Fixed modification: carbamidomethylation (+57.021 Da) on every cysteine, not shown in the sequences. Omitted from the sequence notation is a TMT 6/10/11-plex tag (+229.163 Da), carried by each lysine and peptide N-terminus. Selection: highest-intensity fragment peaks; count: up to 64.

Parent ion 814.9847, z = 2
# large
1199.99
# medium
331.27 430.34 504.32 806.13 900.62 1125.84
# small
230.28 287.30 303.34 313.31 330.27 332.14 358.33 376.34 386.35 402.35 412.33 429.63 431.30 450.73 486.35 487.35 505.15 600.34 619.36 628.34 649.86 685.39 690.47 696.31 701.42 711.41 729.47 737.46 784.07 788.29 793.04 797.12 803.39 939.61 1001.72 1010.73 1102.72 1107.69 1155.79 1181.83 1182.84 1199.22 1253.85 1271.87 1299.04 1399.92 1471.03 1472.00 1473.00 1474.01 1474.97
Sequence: TVPTTPIADQK (very strong, 99%)
Modifications: only the fixed ones | Calculated monoisotopic mass: 1627.9551 Da | Explained intensity: 82% | Cleavages seen: 9 of 10 | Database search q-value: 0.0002 | From protein: phosphoglucomutase (alpha-D-glucose-1,6-bisphosphate-dependent) (PAPYR_7324, A0ABQ8UIK5) | Protein positions: 5-15 | Protein's organism: Paratrimastix pyriformis | Neutral mass: 1627.955 Da
Identified fragments: 303.34 (a1) | 331.27 (b1) | 358.33 (y1-H2O) | 376.34 (y1) | 402.35 (a2) | 412.33 (b2-H2O) | 430.34 (b2) | 431.30 (b2+i) | 486.35 (y2-H2O) | 487.35 (y2-NH3) | 504.32 (y2) | 505.15 (y2+i) | 619.36 (y3) | 628.34 (b4) | 649.86 (y10(2+)) | 690.47 (y4) | 701.42 (a5) | 711.41 (b5-H2O) | 729.47 (b5) | 806.13 (prec-H2O(2+)) | 900.62 (y6) | 939.61 (b7) | 1001.72 (y7) | 1010.73 (b8) | 1102.72 (y8) | 1107.69 (b9-H2O) | 1125.84 (b9) | 1181.83 (y9-H2O) | 1199.99 (y9) | 1253.85 (b10) | 1299.04 (y10)

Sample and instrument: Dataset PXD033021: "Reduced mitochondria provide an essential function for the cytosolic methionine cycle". The sample is from Paratrimastix pyriformis. Recorded for this sample: material: cells; tmt channels: differential centrifugation subcellular fractions (LOPIT). The protein sample was treated with trypsin for digestion. How were the spectra acquired? On Orbitrap Fusion, using CID. Fragment tolerance: 0.5 m/z.